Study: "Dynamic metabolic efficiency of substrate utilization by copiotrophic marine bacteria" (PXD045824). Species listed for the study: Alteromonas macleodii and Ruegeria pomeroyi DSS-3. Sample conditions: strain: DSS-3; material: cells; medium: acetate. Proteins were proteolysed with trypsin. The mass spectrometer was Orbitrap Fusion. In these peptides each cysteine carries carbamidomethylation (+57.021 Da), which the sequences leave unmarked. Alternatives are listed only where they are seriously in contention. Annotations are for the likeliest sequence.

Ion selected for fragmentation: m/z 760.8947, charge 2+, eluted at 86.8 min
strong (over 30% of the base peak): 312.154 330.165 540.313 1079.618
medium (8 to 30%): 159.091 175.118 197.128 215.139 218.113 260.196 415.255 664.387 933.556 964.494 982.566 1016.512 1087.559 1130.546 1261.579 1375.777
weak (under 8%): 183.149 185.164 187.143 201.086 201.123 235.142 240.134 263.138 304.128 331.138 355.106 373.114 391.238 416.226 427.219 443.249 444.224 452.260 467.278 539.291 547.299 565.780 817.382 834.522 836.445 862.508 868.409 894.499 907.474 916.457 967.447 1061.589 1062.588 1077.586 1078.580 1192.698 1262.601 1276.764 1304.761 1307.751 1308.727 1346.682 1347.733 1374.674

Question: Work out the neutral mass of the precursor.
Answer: Result 1519.775 Da; calc: (m/z − 1.00728) × 2.

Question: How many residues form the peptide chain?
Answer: A total of 15 residues.

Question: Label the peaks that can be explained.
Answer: 175.118 [y1]; 664.387 [y6]; 907.474 [y9]; 964.494 [y10]; 1077.586 [y11]; 539.291 [y11^2]; 201.123 [b2]; 444.224 [b4]; 1346.682 [b14]; 240.134 [b3-H2O]; 416.226 [a4]; 159.091 [W immonium]; 1078.580 [y11 isotope]

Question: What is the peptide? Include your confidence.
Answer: ISGWLGAGDPAHLAR
Probability: 0.90
Competing matches: nothing close
Probable co-eluting peptide: LTDLPPTRPLSIAQ/2 at m/z 761.43, with 215.139 [b2]; 218.113 [y2]; 330.165 [b3]; 443.249 [b4]; 894.499 [b8]; 982.566 [y9]; 1079.618 [y10]; 1192.698 [y11]; 1304.761 [b12]